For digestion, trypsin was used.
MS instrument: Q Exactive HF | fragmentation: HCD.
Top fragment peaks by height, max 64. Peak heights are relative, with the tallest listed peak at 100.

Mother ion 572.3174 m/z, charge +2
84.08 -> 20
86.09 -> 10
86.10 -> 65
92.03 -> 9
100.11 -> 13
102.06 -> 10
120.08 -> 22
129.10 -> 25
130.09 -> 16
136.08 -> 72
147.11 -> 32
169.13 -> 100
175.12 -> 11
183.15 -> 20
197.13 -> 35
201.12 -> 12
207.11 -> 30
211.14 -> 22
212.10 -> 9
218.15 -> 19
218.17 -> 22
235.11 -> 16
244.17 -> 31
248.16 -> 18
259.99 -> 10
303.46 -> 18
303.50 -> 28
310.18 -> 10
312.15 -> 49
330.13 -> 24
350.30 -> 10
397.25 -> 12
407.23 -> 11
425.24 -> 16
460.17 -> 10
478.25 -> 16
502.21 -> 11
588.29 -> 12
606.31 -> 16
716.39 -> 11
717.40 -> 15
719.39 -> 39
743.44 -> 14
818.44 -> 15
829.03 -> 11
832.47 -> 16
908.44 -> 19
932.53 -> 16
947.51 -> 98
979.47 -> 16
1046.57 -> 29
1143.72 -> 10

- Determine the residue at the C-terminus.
  Residue: lysine (K).

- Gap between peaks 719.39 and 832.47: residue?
  The two peaks differ by 113.08; this matches leucine or isoleucine (L/I), residue mass 113.08.

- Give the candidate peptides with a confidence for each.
  PVDIIQTETK
Posterior probability: 99%
Lower-ranked matches: nothing close

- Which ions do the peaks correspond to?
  [(169.13, "a2"), (947.51, "y8"), (86.10, "L/I immonium"), (312.15, "b3"), (719.39, "y6"), (197.13, "b2"), (147.11, "y1"), (1046.57, "y9"), (129.10, "y1-18"), (84.08, "K-17 immonium"), (248.16, "y2"), (606.31, "y5"), (425.24, "b4"), (130.09, "y1-17"), (832.47, "y7"), (478.25, "y4"), (397.25, "a4"), (588.29, "y5-18"), (407.23, "b4-18"), (102.06, "E immonium")]

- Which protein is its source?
  T-complex protein 1 subunit theta (CCT8, Q7K3J0), residues 245 to 254.

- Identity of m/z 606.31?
  The identity of the m/z 606.31 peak is y5: the last 5 residues (QTETK), charge 1+.

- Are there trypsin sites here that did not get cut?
  Count: 0.

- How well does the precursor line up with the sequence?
  The error is +1.7 ppm, given a calculated m/z of 572.3164.